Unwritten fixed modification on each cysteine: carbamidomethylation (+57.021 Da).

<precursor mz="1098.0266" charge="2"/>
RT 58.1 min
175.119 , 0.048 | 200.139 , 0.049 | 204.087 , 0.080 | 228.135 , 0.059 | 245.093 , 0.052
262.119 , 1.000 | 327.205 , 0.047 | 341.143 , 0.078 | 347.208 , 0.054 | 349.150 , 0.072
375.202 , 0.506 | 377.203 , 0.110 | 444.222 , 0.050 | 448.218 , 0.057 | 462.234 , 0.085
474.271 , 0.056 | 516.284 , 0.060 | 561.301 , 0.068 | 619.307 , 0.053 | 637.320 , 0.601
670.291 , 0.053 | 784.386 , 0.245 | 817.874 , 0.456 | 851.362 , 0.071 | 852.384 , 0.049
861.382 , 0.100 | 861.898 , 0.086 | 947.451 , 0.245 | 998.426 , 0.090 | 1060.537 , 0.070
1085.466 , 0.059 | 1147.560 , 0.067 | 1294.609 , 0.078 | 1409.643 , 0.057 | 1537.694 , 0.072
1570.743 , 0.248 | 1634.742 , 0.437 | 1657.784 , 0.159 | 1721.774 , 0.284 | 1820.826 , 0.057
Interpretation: FNIVSPGADM[Oxidation]SIYFPYTEK
ID confidence: confident
Next best: -
Modified residues: oxidation on M10; Calculated monoisotopic mass: 2194.0293 Da; Error: +4.3 ppm; Backbone bonds with an ion: 12 of 18; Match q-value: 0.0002; Stretches of unproven order: F1-N2, G7-D9, P15-Y16, T17-K19
Fragment ions: 200.139 [int(NI-CO)]; 228.135 [int(NI)]; 245.093 [b2-NH3]; 262.119 [b2]; 327.205 [int(NIV)]; 341.143 [int(PGAD)]; 347.208 [a3]; 375.202 [b3]; 377.203 [y3]; 474.271 [b4]; 561.301 [b5]; 619.307 [y5-H2O]; 637.320 [y5]; 784.386 [y6]; 817.874 [y14++]; 852.384 [y15-H2O++]; 861.382 [y15++]; 947.451 [y7]; 1060.537 [y8]; 1147.560 [y9]; 1294.609 [y10]; 1537.694 [y13]; 1570.743 [y14-CH4SO]; 1634.742 [y14]; 1657.784 [y15-CH4SO]; 1721.774 [y15]; 1820.826 [y16]

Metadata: Peptides were generated by digestion with trypsin. The data come from Q Exactive HF.